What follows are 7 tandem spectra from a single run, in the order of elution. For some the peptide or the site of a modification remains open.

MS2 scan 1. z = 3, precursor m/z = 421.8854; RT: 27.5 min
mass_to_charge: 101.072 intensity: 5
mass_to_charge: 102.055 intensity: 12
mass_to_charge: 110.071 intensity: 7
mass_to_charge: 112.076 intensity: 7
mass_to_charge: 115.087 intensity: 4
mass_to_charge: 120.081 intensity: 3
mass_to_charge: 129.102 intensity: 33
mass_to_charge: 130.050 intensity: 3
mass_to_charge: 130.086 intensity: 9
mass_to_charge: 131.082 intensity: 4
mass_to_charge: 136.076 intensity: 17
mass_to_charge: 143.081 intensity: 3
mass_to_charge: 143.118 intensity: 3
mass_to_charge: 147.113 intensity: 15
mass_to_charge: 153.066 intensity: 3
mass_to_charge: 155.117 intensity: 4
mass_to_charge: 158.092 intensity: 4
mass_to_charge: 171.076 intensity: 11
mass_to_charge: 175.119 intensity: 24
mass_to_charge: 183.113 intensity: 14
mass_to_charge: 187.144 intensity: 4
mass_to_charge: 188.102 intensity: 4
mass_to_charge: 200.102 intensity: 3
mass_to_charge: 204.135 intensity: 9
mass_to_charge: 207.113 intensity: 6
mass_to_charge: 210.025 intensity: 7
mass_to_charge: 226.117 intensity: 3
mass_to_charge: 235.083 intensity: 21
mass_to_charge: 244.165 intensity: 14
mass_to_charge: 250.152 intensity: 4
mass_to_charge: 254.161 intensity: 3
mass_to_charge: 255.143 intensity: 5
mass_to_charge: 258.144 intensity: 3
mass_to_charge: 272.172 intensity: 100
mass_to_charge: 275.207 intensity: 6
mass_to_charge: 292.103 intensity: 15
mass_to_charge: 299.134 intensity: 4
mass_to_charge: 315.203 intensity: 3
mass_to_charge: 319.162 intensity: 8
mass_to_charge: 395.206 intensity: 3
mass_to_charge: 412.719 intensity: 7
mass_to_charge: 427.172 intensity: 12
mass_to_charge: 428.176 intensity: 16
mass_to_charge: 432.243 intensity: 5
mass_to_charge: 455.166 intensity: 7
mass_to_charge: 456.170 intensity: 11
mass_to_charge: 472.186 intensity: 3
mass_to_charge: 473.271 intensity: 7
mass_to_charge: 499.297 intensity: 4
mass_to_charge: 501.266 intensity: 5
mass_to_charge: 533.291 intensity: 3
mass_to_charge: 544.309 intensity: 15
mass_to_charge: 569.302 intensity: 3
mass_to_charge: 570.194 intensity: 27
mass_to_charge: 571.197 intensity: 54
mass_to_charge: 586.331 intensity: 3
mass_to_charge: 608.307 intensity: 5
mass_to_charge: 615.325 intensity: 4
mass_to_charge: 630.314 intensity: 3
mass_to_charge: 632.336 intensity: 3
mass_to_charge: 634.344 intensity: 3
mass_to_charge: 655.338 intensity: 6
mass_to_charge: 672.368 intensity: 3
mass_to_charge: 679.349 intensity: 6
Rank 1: K[Formyl]KSEETTIDGK - 0.40; else KKS[Formyl]EETTIDGK - 0.35; else KK[Formyl]SEETTIDGK - 0.10; else something unlisted - 0.15
Fragment assignments, assuming the first:
* 102.055 = imm E
* 129.102 = a1
* 130.086 = y1-NH3
* 147.113 = y1
* 204.135 = y2
* 258.144 = y5-H2O++
* 319.162 = y3
* 432.243 = y4
* 473.271 = a4
* 501.266 = b4
* 533.291 = y5
* 630.314 = b5
* 634.344 = y6

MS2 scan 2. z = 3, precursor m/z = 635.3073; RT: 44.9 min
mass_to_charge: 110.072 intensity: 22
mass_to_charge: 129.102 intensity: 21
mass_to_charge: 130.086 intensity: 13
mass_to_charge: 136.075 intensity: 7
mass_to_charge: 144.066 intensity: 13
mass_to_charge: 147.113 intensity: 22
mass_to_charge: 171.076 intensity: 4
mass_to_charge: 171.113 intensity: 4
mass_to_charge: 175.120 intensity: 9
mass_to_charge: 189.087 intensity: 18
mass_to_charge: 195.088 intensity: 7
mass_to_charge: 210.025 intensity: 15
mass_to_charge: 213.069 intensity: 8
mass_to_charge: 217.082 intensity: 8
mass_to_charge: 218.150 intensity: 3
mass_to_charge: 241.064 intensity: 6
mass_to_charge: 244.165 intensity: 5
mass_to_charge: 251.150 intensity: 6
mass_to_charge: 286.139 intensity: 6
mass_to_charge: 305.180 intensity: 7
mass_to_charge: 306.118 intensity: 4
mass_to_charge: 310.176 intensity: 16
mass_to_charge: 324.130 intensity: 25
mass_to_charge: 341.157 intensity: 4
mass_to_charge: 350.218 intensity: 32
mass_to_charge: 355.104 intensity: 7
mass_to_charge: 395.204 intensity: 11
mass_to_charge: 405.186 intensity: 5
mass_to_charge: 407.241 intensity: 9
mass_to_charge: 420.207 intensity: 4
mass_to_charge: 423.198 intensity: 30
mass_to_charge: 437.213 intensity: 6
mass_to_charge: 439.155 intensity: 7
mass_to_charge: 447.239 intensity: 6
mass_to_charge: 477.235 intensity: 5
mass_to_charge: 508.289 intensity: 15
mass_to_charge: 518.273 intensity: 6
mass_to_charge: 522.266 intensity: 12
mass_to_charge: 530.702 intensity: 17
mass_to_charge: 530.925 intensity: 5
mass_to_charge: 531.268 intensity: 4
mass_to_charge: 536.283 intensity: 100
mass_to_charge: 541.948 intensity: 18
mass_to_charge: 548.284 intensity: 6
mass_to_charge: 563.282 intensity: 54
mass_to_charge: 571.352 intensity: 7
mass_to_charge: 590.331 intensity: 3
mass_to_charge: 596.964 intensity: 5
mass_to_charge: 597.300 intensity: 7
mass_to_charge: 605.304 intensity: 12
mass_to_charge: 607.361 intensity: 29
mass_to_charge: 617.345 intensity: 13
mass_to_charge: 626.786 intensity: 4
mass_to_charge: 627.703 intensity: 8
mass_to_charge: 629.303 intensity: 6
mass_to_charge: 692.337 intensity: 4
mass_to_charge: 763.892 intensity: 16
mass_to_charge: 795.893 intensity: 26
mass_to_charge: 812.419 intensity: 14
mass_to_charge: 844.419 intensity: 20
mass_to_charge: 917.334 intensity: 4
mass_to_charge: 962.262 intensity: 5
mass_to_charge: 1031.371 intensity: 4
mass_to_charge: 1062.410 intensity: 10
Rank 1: DTPPKREEM[Oxidation]VLD[Carbamidomethyl]DSAK - 0.20; else DTPPK[Carbamidomethyl]REEM[Oxidation]VLDDSAK - 0.10; else something unlisted - 0.70
Fragment assignments, assuming the first:
* 129.102 = y1-H2O
* 130.086 = y1-NH3
* 147.113 = y1
* 189.087 = a2
* 217.082 = b2
* 218.150 = y2
* 286.139 = a3
* 305.180 = y3
* 420.207 = y4
* 477.235 = b8++
* 563.282 = y14+++
* 596.964 = y15+++
* 597.300 = y15+++ 13C
* 629.303 = precursor-H2O+++
* 763.892 = y13-CH4SO++
* 795.893 = y13++
* 812.419 = y14-CH4SO++
* 844.419 = y14++

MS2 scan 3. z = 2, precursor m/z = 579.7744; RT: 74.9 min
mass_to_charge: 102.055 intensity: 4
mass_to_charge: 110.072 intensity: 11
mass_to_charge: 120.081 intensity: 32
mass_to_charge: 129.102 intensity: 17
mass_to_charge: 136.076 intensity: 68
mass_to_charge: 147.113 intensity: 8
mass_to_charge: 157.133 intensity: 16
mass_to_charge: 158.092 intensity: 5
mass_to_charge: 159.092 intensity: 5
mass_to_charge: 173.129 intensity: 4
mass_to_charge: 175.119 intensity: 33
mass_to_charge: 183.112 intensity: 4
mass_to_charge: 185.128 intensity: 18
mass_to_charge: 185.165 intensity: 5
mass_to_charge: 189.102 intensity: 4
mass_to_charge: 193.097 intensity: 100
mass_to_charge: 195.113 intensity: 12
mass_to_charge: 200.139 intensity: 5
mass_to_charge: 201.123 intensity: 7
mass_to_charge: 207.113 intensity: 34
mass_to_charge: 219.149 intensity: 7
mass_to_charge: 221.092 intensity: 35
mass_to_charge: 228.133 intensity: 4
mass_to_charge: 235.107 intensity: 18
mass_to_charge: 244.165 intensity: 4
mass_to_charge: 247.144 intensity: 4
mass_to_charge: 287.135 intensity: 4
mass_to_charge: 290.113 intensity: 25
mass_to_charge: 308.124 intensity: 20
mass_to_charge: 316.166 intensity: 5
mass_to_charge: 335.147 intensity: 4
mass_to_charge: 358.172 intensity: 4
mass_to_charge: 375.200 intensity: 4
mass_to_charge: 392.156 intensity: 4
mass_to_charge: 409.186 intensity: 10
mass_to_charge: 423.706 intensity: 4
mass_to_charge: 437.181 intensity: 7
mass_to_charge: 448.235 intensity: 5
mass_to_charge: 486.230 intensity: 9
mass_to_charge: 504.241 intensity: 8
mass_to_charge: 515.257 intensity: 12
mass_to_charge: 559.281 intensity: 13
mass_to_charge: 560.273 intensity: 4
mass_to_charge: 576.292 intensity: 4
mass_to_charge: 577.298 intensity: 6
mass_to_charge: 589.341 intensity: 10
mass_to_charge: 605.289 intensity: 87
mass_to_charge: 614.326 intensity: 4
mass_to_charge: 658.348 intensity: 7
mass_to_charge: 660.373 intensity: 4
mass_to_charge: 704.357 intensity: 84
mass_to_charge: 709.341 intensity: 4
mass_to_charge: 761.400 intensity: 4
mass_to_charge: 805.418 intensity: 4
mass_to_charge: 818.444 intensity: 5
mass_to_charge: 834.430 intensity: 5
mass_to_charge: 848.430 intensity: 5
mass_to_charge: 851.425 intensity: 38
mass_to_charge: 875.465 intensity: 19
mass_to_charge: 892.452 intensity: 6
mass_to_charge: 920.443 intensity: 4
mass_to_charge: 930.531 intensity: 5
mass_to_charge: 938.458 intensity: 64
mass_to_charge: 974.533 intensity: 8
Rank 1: GYSFVTT[Formyl]AER - 0.90
PTMs: formylation on T7 | Formula: C51H75N13O18 | Precursor mass error: -0.9 ppm | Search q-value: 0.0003
Fragment assignments:
* 102.055 = imm E
* 120.081 = imm F
* 136.076 = imm Y
* 158.092 = y1-NH3
* 173.129 = internal VT-CO
* 175.119 = y1
* 183.112 = internal VT-H2O
* 193.097 = a2
* 201.123 = internal VT
* 207.113 = internal SF-CO
* 219.149 = internal FV-CO
* 221.092 = b2
* 235.107 = internal SF
* 247.144 = internal FV
* 287.135 = y2-NH3
* 290.113 = b3-H2O
* 308.124 = b3
* 358.172 = y3-NH3
* 375.200 = y3
* 437.181 = b4-H2O
* 486.230 = y4-H2O
* 504.241 = y4
* 605.289 = y5
* 704.357 = y6
* 851.425 = y7
* 920.443 = y8-H2O
* 938.458 = y8

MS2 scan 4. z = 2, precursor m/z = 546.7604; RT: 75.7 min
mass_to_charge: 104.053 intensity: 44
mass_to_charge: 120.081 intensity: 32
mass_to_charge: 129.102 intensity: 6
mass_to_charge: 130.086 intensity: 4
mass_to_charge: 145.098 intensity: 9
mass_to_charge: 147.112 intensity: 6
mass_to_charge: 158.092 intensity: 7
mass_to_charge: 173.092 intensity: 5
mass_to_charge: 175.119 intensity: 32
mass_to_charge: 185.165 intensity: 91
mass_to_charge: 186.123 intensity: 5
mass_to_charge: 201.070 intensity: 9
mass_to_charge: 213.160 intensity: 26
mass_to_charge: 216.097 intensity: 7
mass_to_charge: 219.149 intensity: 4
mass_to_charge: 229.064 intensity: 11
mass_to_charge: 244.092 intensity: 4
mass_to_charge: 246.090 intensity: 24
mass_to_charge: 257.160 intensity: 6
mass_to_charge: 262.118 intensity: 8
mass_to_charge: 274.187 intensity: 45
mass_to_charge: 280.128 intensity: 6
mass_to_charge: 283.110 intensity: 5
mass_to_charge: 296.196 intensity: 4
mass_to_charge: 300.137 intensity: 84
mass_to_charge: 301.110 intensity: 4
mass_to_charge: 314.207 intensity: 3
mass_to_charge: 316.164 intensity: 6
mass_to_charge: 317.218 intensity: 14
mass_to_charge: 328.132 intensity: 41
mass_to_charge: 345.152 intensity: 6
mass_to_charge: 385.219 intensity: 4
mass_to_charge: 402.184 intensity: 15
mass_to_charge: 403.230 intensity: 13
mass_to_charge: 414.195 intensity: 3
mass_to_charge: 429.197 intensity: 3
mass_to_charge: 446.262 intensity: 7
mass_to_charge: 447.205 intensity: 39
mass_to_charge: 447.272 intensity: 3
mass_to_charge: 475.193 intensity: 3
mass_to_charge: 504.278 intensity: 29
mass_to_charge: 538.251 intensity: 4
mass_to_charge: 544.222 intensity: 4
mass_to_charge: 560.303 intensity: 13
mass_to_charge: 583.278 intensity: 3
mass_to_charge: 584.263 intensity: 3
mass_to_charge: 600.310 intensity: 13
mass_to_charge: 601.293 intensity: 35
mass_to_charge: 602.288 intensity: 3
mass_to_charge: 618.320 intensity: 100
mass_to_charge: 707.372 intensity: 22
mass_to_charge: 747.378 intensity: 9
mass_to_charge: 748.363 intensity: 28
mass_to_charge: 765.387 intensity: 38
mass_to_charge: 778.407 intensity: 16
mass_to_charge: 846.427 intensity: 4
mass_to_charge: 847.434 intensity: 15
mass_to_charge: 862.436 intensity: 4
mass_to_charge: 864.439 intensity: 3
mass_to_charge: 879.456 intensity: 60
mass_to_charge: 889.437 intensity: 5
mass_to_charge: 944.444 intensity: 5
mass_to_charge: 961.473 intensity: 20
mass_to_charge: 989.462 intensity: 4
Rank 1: none found

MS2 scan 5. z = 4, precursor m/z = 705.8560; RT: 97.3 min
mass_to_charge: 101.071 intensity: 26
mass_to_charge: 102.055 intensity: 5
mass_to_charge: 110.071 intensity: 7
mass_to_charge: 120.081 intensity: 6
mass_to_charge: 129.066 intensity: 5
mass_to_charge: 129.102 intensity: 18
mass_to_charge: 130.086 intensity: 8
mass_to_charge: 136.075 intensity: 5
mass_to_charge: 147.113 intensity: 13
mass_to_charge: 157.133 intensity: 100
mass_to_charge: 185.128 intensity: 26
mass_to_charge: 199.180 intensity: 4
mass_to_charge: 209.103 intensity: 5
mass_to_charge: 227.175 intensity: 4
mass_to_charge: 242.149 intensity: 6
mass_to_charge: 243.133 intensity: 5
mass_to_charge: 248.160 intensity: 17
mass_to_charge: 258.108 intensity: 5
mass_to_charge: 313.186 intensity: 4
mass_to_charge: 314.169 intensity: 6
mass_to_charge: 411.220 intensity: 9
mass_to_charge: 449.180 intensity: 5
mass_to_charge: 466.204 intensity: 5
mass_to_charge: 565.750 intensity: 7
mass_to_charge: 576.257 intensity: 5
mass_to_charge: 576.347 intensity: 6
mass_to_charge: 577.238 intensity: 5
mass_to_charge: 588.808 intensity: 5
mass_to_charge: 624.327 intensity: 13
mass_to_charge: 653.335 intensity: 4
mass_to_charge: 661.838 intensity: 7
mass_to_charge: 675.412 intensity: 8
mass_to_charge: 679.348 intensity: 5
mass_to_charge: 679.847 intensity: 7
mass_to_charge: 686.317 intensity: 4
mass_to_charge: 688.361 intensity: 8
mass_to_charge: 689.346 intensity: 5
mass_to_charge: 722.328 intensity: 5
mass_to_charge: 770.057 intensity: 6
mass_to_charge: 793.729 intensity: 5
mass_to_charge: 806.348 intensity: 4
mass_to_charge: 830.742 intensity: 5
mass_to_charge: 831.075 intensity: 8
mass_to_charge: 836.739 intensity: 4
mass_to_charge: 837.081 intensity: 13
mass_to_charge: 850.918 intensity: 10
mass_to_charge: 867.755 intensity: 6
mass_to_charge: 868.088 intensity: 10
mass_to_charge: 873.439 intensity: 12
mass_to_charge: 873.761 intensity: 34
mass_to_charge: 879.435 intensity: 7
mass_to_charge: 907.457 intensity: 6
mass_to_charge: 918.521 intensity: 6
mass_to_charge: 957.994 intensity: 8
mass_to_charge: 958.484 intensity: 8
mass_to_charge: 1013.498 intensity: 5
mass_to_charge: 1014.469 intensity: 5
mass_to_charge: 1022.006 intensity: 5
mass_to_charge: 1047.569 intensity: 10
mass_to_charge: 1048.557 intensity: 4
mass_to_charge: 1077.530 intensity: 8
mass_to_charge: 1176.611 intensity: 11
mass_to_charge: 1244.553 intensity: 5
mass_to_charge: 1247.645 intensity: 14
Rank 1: ALQEAHQQTLD[Dehydrated]DLQAEEDKVNTLTK - 0.45; else ALQEAHQQTLDD[Dehydrated]LQAEEDKVNTLTK - 0.45; else something unlisted - 0.10
Fragment assignments, assuming the first:
* 101.071 = imm Q
* 102.055 = imm E
* 110.071 = imm H
* 129.102 = y1-H2O
* 130.086 = y1-NH3
* 147.113 = y1
* 157.133 = a2
* 185.128 = b2
* 209.103 = internal AH
* 242.149 = internal LQ
* 248.160 = y2
* 258.108 = internal QE
* 313.186 = b3
* 466.204 = internal QEAH
* 588.808 = y10++
* 624.327 = y11++
* 675.412 = y6
* 679.348 = y12-H2O++
* 679.847 = y12-NH3++
* 688.361 = y12++
* 770.057 = y20+++
* 793.729 = y21+++
* 836.739 = y22+++
* 850.918 = y15++
* 879.435 = y23+++
* 907.457 = y16++
* 918.521 = y8
* 957.994 = y17++
* 1013.498 = y18-NH3++
* 1022.006 = y18++
* 1047.569 = y9
* 1077.530 = y19-NH3++
* 1176.611 = y10
* 1247.645 = y11

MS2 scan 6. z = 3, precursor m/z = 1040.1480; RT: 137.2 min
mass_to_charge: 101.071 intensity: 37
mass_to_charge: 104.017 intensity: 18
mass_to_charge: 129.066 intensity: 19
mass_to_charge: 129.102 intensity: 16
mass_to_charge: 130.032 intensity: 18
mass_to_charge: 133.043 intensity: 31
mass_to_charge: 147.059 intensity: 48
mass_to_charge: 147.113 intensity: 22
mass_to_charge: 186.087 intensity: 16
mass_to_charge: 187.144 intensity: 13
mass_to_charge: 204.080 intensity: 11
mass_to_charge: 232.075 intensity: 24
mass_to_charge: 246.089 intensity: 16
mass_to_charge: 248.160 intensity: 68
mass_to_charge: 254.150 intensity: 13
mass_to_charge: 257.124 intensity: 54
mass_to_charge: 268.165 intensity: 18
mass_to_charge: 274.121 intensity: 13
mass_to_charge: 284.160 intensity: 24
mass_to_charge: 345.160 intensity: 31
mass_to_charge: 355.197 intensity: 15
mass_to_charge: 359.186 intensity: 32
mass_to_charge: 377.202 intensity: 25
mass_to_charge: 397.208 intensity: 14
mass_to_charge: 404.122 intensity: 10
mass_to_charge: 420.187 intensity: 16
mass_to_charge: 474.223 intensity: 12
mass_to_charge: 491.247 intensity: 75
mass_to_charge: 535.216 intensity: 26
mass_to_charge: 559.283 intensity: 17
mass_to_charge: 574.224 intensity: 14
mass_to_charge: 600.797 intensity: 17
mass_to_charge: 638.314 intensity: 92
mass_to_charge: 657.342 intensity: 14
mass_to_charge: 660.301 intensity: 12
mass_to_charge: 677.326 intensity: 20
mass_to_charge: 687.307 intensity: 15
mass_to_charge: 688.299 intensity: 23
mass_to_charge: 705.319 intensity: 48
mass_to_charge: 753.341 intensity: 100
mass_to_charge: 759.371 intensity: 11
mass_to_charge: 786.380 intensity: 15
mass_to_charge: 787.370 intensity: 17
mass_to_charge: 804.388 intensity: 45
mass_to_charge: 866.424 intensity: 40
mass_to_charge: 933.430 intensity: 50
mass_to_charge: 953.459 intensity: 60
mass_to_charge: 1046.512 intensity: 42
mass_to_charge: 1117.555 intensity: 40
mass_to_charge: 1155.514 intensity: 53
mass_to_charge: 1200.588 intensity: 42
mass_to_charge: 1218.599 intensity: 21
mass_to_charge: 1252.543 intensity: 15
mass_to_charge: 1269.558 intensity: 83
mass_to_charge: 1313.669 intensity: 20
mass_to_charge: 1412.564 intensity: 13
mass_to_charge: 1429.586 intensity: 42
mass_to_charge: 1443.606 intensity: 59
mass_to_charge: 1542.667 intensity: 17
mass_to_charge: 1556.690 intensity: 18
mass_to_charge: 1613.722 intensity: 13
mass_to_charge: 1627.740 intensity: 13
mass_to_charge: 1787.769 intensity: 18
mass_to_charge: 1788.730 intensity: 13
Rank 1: AGQYDGLVELATIC[Carbamidomethyl]ALC[Propionamide]NDSSLDFNETK - 0.90
PTMs: carbamidomethylation on C14 and propionamide on C17 | Formula: C132H208N34O49S2 | Precursor mass error: -1.6 ppm | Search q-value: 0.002
Fragment assignments:
* 101.071 = a2
* 129.066 = b2
* 129.102 = y1-H2O
* 133.043 = imm C(cam)
* 147.113 = y1
* 186.087 = internal GQ
* 204.080 = internal C[Carbamidomethyl]A-CO
* 232.075 = internal C[Carbamidomethyl]A
* 248.160 = y2
* 257.124 = b3
* 274.121 = internal IC[Carbamidomethyl]
* 345.160 = internal IC[Carbamidomethyl]A
* 377.202 = y3
* 404.122 = internal C[Propionamide]ND
* 420.187 = b4
* 474.223 = y4-NH3
* 491.247 = y4
* 535.216 = b5
* 574.224 = b6-H2O
* 638.314 = y5
* 677.326 = a7
* 687.307 = b7-H2O
* 688.299 = b7-NH3
* 705.319 = b7
* 753.341 = y6
* 786.380 = b8-H2O
* 804.388 = b8
* 866.424 = y7
* 933.430 = b9
* 953.459 = y8
* 1046.512 = b10
* 1117.555 = b11
* 1155.514 = y10
* 1200.588 = b12-H2O
* 1218.599 = b12
* 1252.543 = y11-NH3
* 1269.558 = y11
* 1313.669 = b13-H2O
* 1443.606 = y12
* 1556.690 = y13
* 1787.769 = y15

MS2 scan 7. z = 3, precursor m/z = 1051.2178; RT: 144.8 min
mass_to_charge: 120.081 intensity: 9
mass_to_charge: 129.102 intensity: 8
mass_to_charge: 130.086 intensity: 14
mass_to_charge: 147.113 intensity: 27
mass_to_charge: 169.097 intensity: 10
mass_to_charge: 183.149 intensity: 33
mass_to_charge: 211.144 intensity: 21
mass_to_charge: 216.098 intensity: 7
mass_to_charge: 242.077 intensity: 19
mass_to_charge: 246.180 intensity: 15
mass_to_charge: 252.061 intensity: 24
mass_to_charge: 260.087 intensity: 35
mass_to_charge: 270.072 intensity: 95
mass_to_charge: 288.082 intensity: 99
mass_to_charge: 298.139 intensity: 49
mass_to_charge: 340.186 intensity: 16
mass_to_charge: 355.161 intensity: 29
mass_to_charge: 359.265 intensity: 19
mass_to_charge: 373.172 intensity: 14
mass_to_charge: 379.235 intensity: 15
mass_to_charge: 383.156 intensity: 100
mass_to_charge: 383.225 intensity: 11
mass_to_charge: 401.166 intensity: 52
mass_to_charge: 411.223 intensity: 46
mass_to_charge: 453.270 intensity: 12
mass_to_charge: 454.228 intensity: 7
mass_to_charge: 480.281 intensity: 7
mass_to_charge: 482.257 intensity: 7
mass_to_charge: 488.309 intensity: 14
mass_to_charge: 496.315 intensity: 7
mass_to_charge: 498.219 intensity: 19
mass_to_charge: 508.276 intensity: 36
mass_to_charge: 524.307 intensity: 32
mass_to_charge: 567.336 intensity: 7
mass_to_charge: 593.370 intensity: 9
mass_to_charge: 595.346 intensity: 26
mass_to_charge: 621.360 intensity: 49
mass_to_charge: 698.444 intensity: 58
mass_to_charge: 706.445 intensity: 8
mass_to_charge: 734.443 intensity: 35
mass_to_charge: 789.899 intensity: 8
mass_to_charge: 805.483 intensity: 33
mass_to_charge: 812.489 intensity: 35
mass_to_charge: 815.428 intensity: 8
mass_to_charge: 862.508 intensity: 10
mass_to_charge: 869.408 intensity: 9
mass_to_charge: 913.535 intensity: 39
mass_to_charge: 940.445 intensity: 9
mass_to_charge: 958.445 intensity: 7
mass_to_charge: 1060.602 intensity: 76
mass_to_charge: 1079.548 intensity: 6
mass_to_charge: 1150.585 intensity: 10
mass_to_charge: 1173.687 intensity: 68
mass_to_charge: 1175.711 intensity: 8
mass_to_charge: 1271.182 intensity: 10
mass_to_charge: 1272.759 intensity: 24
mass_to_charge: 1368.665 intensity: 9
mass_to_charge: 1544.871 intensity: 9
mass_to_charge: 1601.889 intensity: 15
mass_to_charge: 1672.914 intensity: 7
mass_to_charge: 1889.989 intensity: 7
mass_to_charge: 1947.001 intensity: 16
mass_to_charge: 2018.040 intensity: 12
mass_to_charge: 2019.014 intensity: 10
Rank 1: [Formyl]-DGSIPLPAEILAGGC[Carbamidomethyl]AGGSQVIFTNPLEIVK - 0.50; else DGS[Formyl]IPLPAEILAGGC[Carbamidomethyl]AGGSQVIFTNPLEIVK - 0.30; else something unlisted - 0.20
Fragment assignments, assuming the first:
* 120.081 = imm F
* 129.102 = y1-H2O
* 130.086 = y1-NH3
* 147.113 = y1
* 169.097 = internal PA
* 183.149 = internal IP-CO
* 211.144 = internal IP
* 216.098 = internal SQ
* 246.180 = y2
* 260.087 = a3
* 270.072 = b3-H2O
* 288.082 = b3
* 298.139 = internal PAE
* 340.186 = internal PLE
* 359.265 = y3
* 373.172 = a4
* 379.235 = internal PLPA
* 383.156 = b4-H2O
* 401.166 = b4
* 411.223 = internal LPAE
* 453.270 = internal PLEI
* 454.228 = internal NPLE
* 488.309 = y4
* 498.219 = b5
* 508.276 = internal PLPAE
* 524.307 = internal PAEIL
* 595.346 = internal PAEILA
* 621.360 = internal PLPAEI
* 698.444 = y6
* 812.489 = y7
* 913.535 = y8
* 1060.602 = y9
* 1173.687 = y10
* 1271.182 = y25++
* 1272.759 = y11
* 1544.871 = y14
* 1601.889 = y15
* 1672.914 = y16
* 1889.989 = y18
* 1947.001 = y19
* 2018.040 = y20

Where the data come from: The sample originates from Mus musculus. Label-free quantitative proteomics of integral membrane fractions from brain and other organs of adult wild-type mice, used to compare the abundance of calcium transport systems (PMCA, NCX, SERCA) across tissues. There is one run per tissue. Conditions of this sample: genotype: wild type; material: skeletal muscle; extract: integral membrane fraction (carbonate-extracted); time: adult. Peptides were produced with trypsin as the protease.